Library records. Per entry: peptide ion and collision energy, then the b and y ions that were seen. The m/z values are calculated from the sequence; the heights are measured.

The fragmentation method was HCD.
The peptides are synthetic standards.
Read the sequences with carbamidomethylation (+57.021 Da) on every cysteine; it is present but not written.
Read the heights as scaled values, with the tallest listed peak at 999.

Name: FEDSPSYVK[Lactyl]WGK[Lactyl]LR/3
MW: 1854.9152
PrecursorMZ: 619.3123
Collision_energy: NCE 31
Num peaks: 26
175.119 244 y1
244.663 3 y3 2+
277.118 121 b2
288.203 90 y2
366.214 78 y5 2+
392.145 62 b3
466.272 75 y6 2+
479.177 60 b4
488.319 99 y3
515.806 25 y7 2+
545.341 659 y4
563.259 56 b9 2+
576.230 32 b5
656.298 3 b10 2+
663.262 43 b6
689.380 32 y10 2+
731.420 999 y5
784.867 8 b12 2+
826.325 130 b7
841.409 4 b13 2+
925.394 112 b8
931.536 371 y6
1030.604 69 y7
1125.510 16 b9
1193.668 5 y8
1280.700 6 y9

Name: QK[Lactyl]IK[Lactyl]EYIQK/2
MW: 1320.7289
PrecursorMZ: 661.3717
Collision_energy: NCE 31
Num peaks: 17
147.113 999 y1
275.171 332 y2
321.695 16 b4 2+
329.182 269 b2
386.216 37 b5 2+
388.255 163 y3
440.742 54 y6 2+
551.319 218 y4
642.382 61 b4
680.361 327 y5
771.425 48 b5
880.477 358 y6
934.488 54 b6
993.562 388 y7
1047.572 38 b7
1175.631 27 b8
1193.678 12 y8

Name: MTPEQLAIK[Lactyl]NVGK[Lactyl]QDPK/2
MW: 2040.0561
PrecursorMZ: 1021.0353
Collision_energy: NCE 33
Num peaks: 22
147.113 202 y1
233.095 99 b2
244.166 999 y2
359.193 90 y3
459.191 43 b4
487.251 211 y4
587.249 44 b5
671.372 103 y11 2+
687.367 145 y5
700.333 42 b6
744.389 635 y6
771.371 105 b7
843.457 248 y7
884.455 57 b8
904.991 119 y15 2+
957.500 682 y8
1157.616 861 y9
1270.700 558 y10
1341.737 797 y11
1454.821 237 y12
1582.880 70 y13
1808.975 52 y15

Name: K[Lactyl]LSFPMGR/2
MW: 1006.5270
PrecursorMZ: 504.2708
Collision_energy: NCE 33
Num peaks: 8
175.119 536 y1
232.140 115 y2
314.207 122 b2
401.239 109 b3
460.234 300 y4
607.302 131 y5
694.334 999 y6
807.418 246 y7

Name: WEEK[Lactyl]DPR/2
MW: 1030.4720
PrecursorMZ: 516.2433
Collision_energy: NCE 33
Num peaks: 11
175.119 96 y1
272.172 999 y2
294.161 2 y4 2+
316.129 52 b2
387.199 12 y3
445.172 13 b3
587.315 38 y4
645.288 5 b4
716.357 144 y5
760.315 20 b5
845.400 140 y6

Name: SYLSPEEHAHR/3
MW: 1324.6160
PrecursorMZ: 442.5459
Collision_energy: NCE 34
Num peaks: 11
175.119 999 y1
251.103 101 b2
312.178 168 y2
383.215 105 y3
438.210 449 y7 2+
481.726 89 y8 2+
520.274 254 y4
538.268 261 y9 2+
649.316 163 y5
778.359 171 y6
875.412 158 y7

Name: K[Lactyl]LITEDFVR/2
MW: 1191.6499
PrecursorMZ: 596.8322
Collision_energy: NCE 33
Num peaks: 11
175.119 130 y1
274.187 19 y2
314.207 267 b2
421.256 142 y3
427.292 102 b3
536.283 103 y4
657.382 7 b5
665.325 94 y5
766.373 599 y6
879.457 999 y7
992.541 266 y8

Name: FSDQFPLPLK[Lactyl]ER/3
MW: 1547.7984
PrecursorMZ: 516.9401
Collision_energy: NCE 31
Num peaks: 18
175.119 223 y1
235.108 70 b2
252.642 1 y3 2+
304.162 21 y2
309.184 4 y4 2+
350.135 17 b3
357.711 326 y5 2+
462.779 16 y7 2+
478.193 139 b4
504.278 127 y3
600.343 5 y9 2+
617.362 183 y4
625.262 253 b5
714.414 999 y5
722.314 104 b6
827.499 13 y6
835.398 62 b7
924.551 60 y7

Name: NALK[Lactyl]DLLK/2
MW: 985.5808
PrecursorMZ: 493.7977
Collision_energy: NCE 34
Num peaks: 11
147.113 366 y1
186.087 378 b2
260.197 198 y2
299.171 154 b3
373.281 220 y3
401.258 81 y6 2+
488.308 322 y4
499.287 31 b4
688.424 999 y5
801.508 905 y6
872.545 134 y7

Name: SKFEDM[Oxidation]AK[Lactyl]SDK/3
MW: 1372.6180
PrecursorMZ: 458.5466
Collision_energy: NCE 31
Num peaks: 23
147.113 999 y1
216.134 373 b2
262.140 340 y2
275.148 243 y4 2+
304.140 86 b5 2+
310.666 43 y5 2+
349.172 700 y3
363.203 59 b3
377.657 49 b6 2+
384.184 58 y6 2+
441.697 99 y7 2+
492.245 280 b4
506.219 56 y8 2+
549.288 566 y4
579.753 25 y9 2+
607.272 233 b5
620.325 756 y5
643.800 71 y10 2+
754.308 126 b6
767.360 153 y6
825.345 115 b7
882.387 49 y7
1011.430 81 y8

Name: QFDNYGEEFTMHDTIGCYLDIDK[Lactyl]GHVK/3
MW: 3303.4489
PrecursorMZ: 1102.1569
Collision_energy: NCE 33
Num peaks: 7
147.113 231 y1
440.262 265 y4
640.378 616 y5
755.405 742 y6
868.489 561 y7
983.516 999 y8
1096.600 423 y9

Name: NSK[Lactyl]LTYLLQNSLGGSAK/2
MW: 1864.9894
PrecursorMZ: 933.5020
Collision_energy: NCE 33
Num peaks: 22
147.113 65 y1
202.082 36 b2
218.150 44 y2
305.182 53 y3
362.203 119 y4
402.198 999 b3
419.225 308 y5
515.282 97 b4
532.309 151 y6
616.330 65 b5
619.341 227 y7
733.384 327 y8
779.393 31 b6
861.442 285 y9
892.477 40 b7
974.527 539 y10
1087.611 466 y11
1250.674 397 y12
1334.695 77 b11
1351.722 599 y13
1447.779 44 b12
1464.806 293 y14

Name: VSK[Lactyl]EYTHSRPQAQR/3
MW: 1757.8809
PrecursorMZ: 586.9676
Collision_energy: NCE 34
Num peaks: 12
175.119 97 y1
187.108 88 b2
387.224 24 b3
421.733 93 y7 2+
490.263 163 y8 2+
516.266 20 b4
540.786 204 y9 2+
599.326 111 y5
622.318 566 y10 2+
686.839 954 y11 2+
786.898 615 y12 2+
830.414 999 y13 2+

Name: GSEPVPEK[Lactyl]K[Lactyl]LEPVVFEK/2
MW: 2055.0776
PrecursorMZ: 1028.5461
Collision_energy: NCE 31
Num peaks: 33
145.061 41 b2
147.113 60 y1
274.103 37 b3
276.155 60 y2
371.156 199 b4
423.224 184 y3
470.225 149 b5
522.292 90 y4
567.277 20 b6
605.322 3 b10 2+
621.361 6 y5
680.890 53 y10 2+
696.320 6 b7
718.413 295 y6
793.937 999 y12 2+
817.438 3 b14 2+
843.472 38 y13 2+
847.456 110 y7
891.998 145 y14 2+
896.436 17 b8
956.519 16 y15 2+
960.540 138 y8
1096.552 28 b9
1160.656 121 y9
1209.636 17 b10
1338.679 16 b11
1360.772 70 y10
1489.815 27 y11
1534.800 1 b13
1586.868 421 y12
1633.868 1 b14
1780.937 3 b15
1782.989 4 y14